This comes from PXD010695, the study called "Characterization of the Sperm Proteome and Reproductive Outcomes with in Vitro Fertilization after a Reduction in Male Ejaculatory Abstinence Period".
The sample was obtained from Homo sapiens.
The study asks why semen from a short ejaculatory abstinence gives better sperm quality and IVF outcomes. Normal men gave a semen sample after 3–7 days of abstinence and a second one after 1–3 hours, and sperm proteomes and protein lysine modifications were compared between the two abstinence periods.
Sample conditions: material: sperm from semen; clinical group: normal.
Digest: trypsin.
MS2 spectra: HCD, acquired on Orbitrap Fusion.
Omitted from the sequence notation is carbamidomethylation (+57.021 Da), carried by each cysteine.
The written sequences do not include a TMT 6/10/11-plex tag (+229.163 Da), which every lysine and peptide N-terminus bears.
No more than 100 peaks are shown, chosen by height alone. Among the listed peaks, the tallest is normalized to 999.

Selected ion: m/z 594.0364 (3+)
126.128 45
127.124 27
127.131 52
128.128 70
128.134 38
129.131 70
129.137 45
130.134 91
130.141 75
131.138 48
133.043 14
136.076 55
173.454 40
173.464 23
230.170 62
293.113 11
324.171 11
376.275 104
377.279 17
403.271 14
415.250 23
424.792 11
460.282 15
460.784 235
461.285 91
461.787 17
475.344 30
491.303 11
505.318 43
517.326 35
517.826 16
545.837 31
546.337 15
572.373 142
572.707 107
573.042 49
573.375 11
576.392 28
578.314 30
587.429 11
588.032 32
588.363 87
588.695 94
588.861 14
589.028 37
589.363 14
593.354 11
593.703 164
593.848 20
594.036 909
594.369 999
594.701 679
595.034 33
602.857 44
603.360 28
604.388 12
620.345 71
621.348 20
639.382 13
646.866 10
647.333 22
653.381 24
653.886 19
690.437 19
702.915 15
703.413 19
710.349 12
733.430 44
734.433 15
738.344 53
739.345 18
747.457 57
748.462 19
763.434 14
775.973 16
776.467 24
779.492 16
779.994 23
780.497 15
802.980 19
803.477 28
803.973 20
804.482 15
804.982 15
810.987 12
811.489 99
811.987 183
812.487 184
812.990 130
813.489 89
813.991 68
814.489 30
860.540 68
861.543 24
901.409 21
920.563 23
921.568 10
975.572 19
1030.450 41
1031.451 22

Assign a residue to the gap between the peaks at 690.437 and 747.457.
gap=57.020; residue=glycine (G); residue mass=57.021

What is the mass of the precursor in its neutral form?
Result 1779.087 Da; calc: (m/z − 1.00728) × 3.

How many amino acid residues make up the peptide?
Residue count: 10.

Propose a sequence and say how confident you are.
KFADIGNTVK
Conf.: 0.99

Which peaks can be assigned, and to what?
376.275	y1
475.344	y2
576.392	y3
690.437	y4
747.457	y5
860.540	y6
975.572	y7
587.429	b1
403.271	b3++
920.563	b4
460.784	b4++
517.326	b5++
545.837	b6++
602.857	b7++
653.381	b8++
702.915	b9++
588.032	precursor-H2O+++
588.363	precursor-NH3+++
594.036	precursor+++
230.170	tag ion
126.128	reporter
127.124	reporter
127.131	reporter
128.128	reporter
128.134	reporter
129.131	reporter
129.137	reporter
130.134	reporter
130.141	reporter
131.138	reporter
377.279	y1 13C
461.285	b4++ 13C
461.787	b4++ 13C2
517.826	b5++ 13C
546.337	b6++ 13C
588.695	precursor-NH3+++ 13C
589.028	precursor-NH3+++ 13C2
589.363	precursor-NH3+++ 13C3
594.369	precursor+++ 13C
594.701	precursor+++ 13C2
595.034	precursor+++ 13C3
603.360	b7++ 13C
653.886	b8++ 13C
703.413	b9++ 13C
748.462	y5 13C
861.543	y6 13C
921.568	b4 13C

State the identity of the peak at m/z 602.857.
The ion at m/z 602.857 is b7++, corresponding to the first 7 residues (KFADIGN), charge 2+.